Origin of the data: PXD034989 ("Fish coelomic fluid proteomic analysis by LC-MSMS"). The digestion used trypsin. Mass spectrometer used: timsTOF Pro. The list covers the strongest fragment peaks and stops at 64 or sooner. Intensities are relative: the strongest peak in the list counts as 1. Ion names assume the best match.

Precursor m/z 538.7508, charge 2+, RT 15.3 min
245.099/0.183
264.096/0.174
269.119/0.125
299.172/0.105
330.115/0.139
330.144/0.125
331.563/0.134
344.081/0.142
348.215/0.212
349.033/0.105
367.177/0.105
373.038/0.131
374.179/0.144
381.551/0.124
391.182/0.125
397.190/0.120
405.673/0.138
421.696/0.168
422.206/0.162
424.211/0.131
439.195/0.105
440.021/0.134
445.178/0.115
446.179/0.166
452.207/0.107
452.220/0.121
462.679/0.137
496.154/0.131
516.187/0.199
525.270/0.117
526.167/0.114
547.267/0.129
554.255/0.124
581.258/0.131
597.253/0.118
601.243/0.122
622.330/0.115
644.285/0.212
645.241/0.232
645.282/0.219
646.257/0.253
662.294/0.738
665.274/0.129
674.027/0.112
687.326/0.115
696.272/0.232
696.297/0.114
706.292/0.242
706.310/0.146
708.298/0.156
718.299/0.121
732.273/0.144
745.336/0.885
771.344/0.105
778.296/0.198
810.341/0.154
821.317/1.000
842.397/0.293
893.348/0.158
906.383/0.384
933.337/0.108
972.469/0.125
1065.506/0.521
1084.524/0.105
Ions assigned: y3 +EDK at 391.182; y6 +EAA at 662.294; y8 +PM[Oxidation] at 906.383; y6-18 at 644.285; y6-17 at 645.282; y7-64 at 745.336; y8-17(2+) at 445.178; b4-18 at 397.190
Possible sequences: {"GLPM[Oxidation]EAAEDK": "highly likely, 90%"}
PTMs: oxidation on M4
Elemental formula: C44H73N11O18S
Mass error: +1.4 ppm
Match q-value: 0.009
Precursor neutral mass: 1075.487 Da
Order taken from the database: G1-L2, P3-M4, E5-A7, E8-K10